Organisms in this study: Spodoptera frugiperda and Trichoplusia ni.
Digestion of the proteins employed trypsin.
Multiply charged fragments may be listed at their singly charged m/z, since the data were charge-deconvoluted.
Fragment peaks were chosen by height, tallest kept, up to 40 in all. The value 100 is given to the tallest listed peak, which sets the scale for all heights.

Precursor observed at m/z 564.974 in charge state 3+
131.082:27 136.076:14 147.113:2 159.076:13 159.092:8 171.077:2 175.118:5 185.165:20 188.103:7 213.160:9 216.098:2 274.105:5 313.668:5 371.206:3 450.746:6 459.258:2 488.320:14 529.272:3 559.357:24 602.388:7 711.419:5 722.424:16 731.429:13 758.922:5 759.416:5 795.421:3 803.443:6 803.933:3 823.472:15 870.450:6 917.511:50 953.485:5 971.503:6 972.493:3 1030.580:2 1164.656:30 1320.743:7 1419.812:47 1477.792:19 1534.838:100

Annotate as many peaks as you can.
ion	m/z
y1	175.12
y4	488.32
y5	559.36
y6	722.42
y7	823.47
y10	1164.66
y11	1320.74
y12	1419.81
y13	1534.84
y14++	803.44
b2	159.08
b3	274.11
b5	529.27
b6++	313.67
b8	870.45
b9	971.50
y13-H2O++	758.92
y13-NH3++	759.42
b9-H2O	953.49
a2	131.08
internal DVR	371.21
immonium Y	136.08

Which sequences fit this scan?
SADVRPPFTYASLIR - near certain

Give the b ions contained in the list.
b2, b3, b5, b6, b8 and b9.

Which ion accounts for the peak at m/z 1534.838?
Peak m/z 1534.838 -> y13: the last 13 residues (DVRPPFTYASLIR), charge 1+.

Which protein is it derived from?
Forkhead box protein P3 isoform X1 (LOC118280630, A0A9R0DYJ3, Spodoptera frugiperda), residues 385 to 399; number of other genes with the same peptide: 2.

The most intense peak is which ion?
What appears at m/z 1534.838 is y13, namely the last 13 residues (DVRPPFTYASLIR), charge 1+.